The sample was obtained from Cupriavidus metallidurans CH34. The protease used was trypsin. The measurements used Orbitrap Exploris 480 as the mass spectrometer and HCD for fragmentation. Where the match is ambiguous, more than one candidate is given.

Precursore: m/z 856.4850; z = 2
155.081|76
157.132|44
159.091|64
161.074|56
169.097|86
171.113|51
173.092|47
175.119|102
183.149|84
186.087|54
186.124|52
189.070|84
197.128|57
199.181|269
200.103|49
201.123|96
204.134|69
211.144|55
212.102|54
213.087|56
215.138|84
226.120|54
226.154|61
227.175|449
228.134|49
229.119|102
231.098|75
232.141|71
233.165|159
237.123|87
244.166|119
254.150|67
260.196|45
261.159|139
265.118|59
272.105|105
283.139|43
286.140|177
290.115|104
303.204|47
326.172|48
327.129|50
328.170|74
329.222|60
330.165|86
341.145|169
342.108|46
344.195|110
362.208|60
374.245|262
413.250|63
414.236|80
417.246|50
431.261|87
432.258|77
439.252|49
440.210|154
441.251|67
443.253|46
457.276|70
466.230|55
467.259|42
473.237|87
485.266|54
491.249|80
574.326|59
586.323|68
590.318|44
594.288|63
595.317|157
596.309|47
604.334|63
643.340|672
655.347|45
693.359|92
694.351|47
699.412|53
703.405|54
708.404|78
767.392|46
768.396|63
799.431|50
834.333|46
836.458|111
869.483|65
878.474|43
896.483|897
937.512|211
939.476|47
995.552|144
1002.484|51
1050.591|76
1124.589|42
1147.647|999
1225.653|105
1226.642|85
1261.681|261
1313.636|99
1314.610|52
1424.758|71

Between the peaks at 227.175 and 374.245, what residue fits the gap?
Observed difference: 147.070. Matching residue: phenylalanine (F). Residue mass: 147.068.

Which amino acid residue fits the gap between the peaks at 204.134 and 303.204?
The spacing comes out at 99.070. That corresponds to valine (V), residue mass 99.068.

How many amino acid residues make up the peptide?
The peptide is 16 residues long.

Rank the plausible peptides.
LIFITEVPGVPDQVGK 99%

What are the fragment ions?
896.483 y(9); 643.340 y(6); 227.175 b(2); 199.181 a(2); 374.245 b(3); 341.145 internal PDQ; 995.552 y(10); 344.195 internal FIT-H2O; 431.261 y(4); 330.165 internal TEV; 491.249 internal FITE; 414.236 y(4)-NH3; 204.134 y(2); 254.150 internal VPG; 413.250 y(4)-H2O; 594.288 internal PGVPDQ; 362.208 internal FIT; 466.230 internal PGVPD; 699.412 b(6)-H2O; 186.124 y(2)-H2O; 799.431 y(8); 326.172 internal EVP; 303.204 y(3); 443.253 internal ITEV; 878.474 y(9)-H2O; 1124.589 y(11)

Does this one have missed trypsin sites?
Missed sites: 0.

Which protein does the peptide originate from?
Amino-acid acetyltransferase (argAB, Q1LLM7), residues 245 to 260.